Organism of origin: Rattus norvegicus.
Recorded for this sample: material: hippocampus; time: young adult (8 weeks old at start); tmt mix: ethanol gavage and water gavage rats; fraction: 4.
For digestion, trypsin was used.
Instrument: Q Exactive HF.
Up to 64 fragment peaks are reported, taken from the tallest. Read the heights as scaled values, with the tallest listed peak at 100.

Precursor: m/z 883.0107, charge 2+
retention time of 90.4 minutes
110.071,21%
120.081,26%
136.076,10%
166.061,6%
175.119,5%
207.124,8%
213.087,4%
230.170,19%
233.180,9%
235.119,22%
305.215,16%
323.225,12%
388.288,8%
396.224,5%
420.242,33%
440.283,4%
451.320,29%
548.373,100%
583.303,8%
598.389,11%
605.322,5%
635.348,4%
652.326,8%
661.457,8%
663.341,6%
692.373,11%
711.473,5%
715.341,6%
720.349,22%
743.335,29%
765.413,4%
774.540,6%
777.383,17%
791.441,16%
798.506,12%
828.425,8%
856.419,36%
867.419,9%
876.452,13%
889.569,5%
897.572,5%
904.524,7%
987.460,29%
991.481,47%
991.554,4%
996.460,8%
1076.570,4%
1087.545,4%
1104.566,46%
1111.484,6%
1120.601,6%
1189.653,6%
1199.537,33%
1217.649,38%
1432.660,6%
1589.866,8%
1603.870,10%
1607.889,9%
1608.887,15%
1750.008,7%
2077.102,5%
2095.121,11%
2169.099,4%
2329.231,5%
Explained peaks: no ion series assigned
ID: no confident match
Precursor neutral mass: 1764.007 Da